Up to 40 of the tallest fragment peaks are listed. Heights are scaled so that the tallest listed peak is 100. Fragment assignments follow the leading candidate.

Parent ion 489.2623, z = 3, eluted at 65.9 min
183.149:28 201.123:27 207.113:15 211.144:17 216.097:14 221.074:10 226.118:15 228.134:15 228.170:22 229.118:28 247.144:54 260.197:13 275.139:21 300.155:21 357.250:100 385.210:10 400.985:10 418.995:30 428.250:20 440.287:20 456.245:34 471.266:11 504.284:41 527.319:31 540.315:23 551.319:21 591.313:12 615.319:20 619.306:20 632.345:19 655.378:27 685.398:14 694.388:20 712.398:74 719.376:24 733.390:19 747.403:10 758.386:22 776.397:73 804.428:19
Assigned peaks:
260.197 → y2
357.250 → y3
504.284 → y4
632.345 → y5
719.376 → y6
776.397 → y7
228.170 → b2
527.319 → b5
747.403 → b7
440.287 → y4-CH4SO
615.319 → y5-NH3
655.378 → y6-CH4SO
712.398 → y7-CH4SO
758.386 → y7-H2O
211.144 → b2-NH3
733.390 → precursor++
300.155 → int. VEA
428.250 → int. KVEA
Proposed sequence: VKVEAYGSQM[Oxidation]PLK (99%)
Mods: oxidation on M10; Theoretical neutral mass: 1464.7647 Da; Precursor error: +0.3 ppm; Intensity explained: 56%; From protein: Ribosome-recycling factor (frr, Q8KC49); Location: 41-53; Taxon: Chlorobaculum tepidum; Neutral mass: 1464.765 Da

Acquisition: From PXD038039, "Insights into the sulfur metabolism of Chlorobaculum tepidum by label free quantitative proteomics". Taxon: Chlorobaculum tepidum TLS. Sample conditions: material: whole cell lysate; time: 20 hours post incubation. For digestion, trypsin was used. Fragmentation was done with HCD.